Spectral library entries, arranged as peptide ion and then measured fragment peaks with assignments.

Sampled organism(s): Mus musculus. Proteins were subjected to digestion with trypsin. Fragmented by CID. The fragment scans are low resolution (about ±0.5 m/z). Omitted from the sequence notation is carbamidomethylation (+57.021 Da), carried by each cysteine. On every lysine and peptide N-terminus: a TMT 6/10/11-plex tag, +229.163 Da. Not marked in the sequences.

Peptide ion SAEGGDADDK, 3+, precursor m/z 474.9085
peak 230.29 2
peak 233.22 4
peak 235.11 2
peak 246.29 2
peak 248.26 2
peak 261.14 3
peak 262.15 3
peak 265.77 17
peak 288.10 1
peak 295.36 1
peak 302.36 2
peak 303.67 2
peak 310.69 1
peak 329.13 2
peak 330.17 2
peak 339.32 3
peak 343.27 2
peak 344.24 5
peak 364.71 1
peak 369.81 17
peak 373.75 4
peak 376.24 8 <y(1)>
peak 377.20 1 <y(1) iso1>
peak 378.45 13
peak 383.65 3
peak 384.42 2
peak 386.25 7
peak 387.34 1
peak 388.27 1
peak 392.39 14
peak 400.17 2
peak 401.31 34
peak 409.30 30 <b(7)++>
peak 415.78 8
peak 421.67 15
peak 426.13 8
peak 427.13 2
peak 430.22 1
peak 439.80 5
peak 442.65 2
peak 444.40 11
peak 448.84 100
peak 449.69 1
peak 450.59 3
peak 451.82 2
peak 453.81 5 <y(7)++>
peak 456.84 9
peak 458.05 5
peak 459.84 1
peak 462.90 7
peak 466.39 41 <b(8)++>
peak 468.99 7
peak 478.24 1
peak 480.68 1
peak 491.22 12 <y(2)>
peak 492.19 2 <y(2) iso1>
peak 506.40 10
peak 515.29 5
peak 517.20 3 <b(3)>
peak 523.20 6
peak 524.25 8 <b(9)++>
peak 530.27 9
peak 531.25 2
peak 545.21 5
peak 546.60 2
peak 563.19 1
peak 588.24 2 <y(3)-H2O>
peak 606.24 11 <y(3)>
peak 607.25 3 <y(3) iso1>
peak 622.85 3
peak 631.89 12
peak 659.18 1
peak 684.17 1
peak 703.12 2
peak 746.22 4 <b(6)>
peak 747.35 1 <b(6) iso1>
peak 790.20 2
peak 791.25 4
peak 792.32 4 <y(5)>
peak 793.26 2 <y(5) iso1>
peak 794.27 2
peak 817.25 1
Assignment confidence: 99%

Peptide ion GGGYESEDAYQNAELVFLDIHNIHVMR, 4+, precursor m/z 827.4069
peak 332.07 5
peak 376.27 4
peak 377.17 7
peak 378.17 3
peak 381.70 4
peak 390.84 2
peak 401.19 3 <b(3)>
peak 446.33 9
peak 455.17 5
peak 473.17 8
peak 474.25 4
peak 503.98 11
peak 512.81 16
peak 539.25 5
peak 548.01 16
peak 548.67 5
peak 564.16 11 <b(4)>
peak 565.17 3 <b(4) iso1>
peak 574.27 2
peak 606.67 3
peak 629.95 15
peak 639.23 42
peak 677.96 8
peak 684.09 11
peak 693.15 31 <b(5)>
peak 694.13 10 <b(5) iso1>
peak 698.16 5
peak 732.34 5
peak 738.17 32 <y(18)+++>
peak 741.90 4
peak 747.49 9 <y(12)++>
peak 750.39 5
peak 751.31 5
peak 756.37 8
peak 761.82 12 <y(19)+++>
peak 762.91 5
peak 770.34 3
peak 777.32 3
peak 780.07 12 <b(6)>
peak 781.21 4 <b(6) iso1>
peak 786.51 18 <b(13)++>
peak 788.12 2
peak 791.78 2
peak 792.59 3
peak 794.47 3
peak 797.16 2
peak 798.11 2
peak 800.24 13 <y(20)+++>
peak 801.25 7
peak 802.82 3
peak 803.85 6 <y(13)++>
peak 805.00 5
peak 806.20 10
peak 807.24 10
peak 809.35 5
peak 813.05 14
peak 814.30 4
peak 816.00 9
peak 818.68 20
peak 837.11 3
peak 850.67 3
peak 866.29 3
peak 868.15 7
peak 869.02 14
peak 872.08 10 <y(22)+++>
peak 881.26 3
peak 884.26 3
peak 899.05 7
peak 900.30 3
peak 904.23 29 <y(15)++>
peak 907.63 3
peak 909.19 8 <b(7)>
peak 910.22 3 <b(7) iso1>
peak 918.56 2
peak 952.61 4
peak 961.24 70 <y(16)++>
peak 1002.55 3
peak 1016.61 21
peak 1024.00 7
peak 1025.31 100 <y(17)++>
peak 1089.54 5
peak 1095.22 26 <b(9)>
peak 1096.32 14 <b(9) iso1>
peak 1097.95 5
peak 1098.68 2
peak 1106.85 85 <y(18)++>
peak 1133.80 4
peak 1141.66 4
peak 1142.54 17 <y(19)++>
peak 1180.32 2
peak 1181.39 4
peak 1191.00 4
peak 1199.58 21 <y(20)++>
peak 1200.48 15
peak 1258.22 5 <b(10)>
peak 1259.14 2 <b(10) iso1>
peak 1276.47 3
peak 1277.47 15
peak 1278.61 8
peak 1307.85 3
Assignment confidence: 99%

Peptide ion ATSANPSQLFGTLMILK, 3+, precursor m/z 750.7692
peak 313.20 2
peak 376.16 41 <y(1)>
peak 377.18 9 <y(1) iso1>
peak 401.20 2
peak 471.12 2
peak 472.65 2
peak 488.60 2
peak 489.24 32 <y(2) or b(3)>
peak 490.26 8
peak 548.17 4
peak 550.37 12 <b(9)++>
peak 602.33 11 <y(3)>
peak 603.34 2 <y(3) iso1>
peak 610.80 2
peak 615.24 2
peak 616.36 2
peak 623.96 12 <b(10)++ or y(9)-H2O++>
peak 635.40 2
peak 636.23 2
peak 644.11 2
peak 657.91 2
peak 664.55 3
peak 665.18 2
peak 666.80 3
peak 669.68 2
peak 674.28 6 <b(5)>
peak 675.28 5
peak 676.39 2
peak 678.97 2
peak 679.98 3
peak 685.57 4
peak 687.91 3
peak 691.44 2
peak 694.09 12
peak 698.72 2
peak 700.03 3
peak 700.77 5
peak 701.71 4
peak 703.04 9 <b(12)++>
peak 707.45 4
peak 708.48 4
peak 709.59 3
peak 710.75 3
peak 711.98 2
peak 715.38 15 <y(4)-H2O>
peak 718.95 3
peak 721.06 2
peak 722.07 3
peak 723.04 4
peak 724.67 6
peak 725.65 3
peak 726.81 7
peak 727.93 7
peak 729.89 9
peak 730.99 4
peak 731.87 4
peak 733.28 25 <y(4)>
peak 734.36 10 <y(4) iso1>
peak 735.45 13
peak 736.22 6
peak 737.03 3
peak 738.25 7
peak 739.12 3
peak 739.91 3
peak 740.64 5
peak 741.40 5
peak 742.21 12
peak 743.58 3
peak 745.02 5
peak 759.57 12 <b(13)++>
peak 775.08 3
peak 780.36 3
peak 801.87 2
peak 808.14 2
peak 816.13 3
peak 818.23 4
peak 825.22 34 <b(14)++>
peak 844.02 2
peak 845.25 5
peak 846.20 2
peak 852.30 4
peak 856.16 2
peak 869.35 3
peak 870.36 2
peak 872.84 3
peak 873.77 3
peak 876.40 4
peak 877.43 3
peak 881.72 100 <y(14)++ or b(15)++>
peak 897.68 2
peak 899.23 3
peak 901.47 2
peak 903.81 3
peak 908.85 2
peak 929.08 3
peak 937.98 53 <b(16)++>
peak 938.81 37
peak 943.26 3
peak 970.11 2
peak 986.35 3 <b(8)>
Assignment confidence: 98%